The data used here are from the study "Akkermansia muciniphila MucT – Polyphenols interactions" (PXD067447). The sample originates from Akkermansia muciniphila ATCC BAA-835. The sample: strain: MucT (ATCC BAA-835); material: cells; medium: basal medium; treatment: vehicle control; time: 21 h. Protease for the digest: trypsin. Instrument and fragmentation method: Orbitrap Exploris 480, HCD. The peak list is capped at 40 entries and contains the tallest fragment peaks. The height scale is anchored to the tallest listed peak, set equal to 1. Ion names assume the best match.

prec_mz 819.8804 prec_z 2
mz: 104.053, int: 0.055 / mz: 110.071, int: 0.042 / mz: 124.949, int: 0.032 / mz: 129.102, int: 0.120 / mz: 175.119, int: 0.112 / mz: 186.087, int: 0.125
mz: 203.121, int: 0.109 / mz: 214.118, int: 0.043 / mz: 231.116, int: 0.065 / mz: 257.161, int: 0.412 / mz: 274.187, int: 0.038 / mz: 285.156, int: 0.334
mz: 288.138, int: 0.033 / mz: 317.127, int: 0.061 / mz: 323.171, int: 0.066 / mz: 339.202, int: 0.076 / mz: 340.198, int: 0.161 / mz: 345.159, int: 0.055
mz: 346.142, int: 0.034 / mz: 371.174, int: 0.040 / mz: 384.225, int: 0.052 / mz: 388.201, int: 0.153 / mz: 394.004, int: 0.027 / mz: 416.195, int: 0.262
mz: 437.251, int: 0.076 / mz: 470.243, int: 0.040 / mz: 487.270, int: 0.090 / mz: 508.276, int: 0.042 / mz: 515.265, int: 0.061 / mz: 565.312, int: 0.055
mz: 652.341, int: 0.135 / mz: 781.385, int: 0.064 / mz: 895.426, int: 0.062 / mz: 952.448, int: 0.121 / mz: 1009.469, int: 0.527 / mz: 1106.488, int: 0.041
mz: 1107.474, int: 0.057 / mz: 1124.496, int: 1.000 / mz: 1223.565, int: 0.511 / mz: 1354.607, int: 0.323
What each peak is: 1124.496 [y10], 1009.469 [y9], 1223.565 [y11], 257.161 [y2-NH3], 285.156 [b4], 1354.607 [y12], 416.195 [b5], 388.201 [a5], 652.341 [y5], 186.087 [b3], 952.448 [y8], 175.119 [y1], 203.121 [int(VM-CO)], 487.270 [a6], 437.251 [y3], 231.116 [int(VM)], 781.385 [y6], 895.426 [y7], 515.265 [b6], 1107.474 [y10-NH3], 104.053 [imm(M)], 565.312 [y4], 345.159 [int(GGVM)], 214.118 [int(GGV)], 1106.488 [y10-H2O], 274.187 [y2], 346.142 [int(MVD)], 288.138 [int(GVM)]
Suggested sequence: AGGVMVDGGNESQYVR [99%]
Mods: none
Matched intensity: 87%
Cleavages seen: 13 of 15
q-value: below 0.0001
Species: Akkermansia muciniphila
Observed mass: 1637.746 Da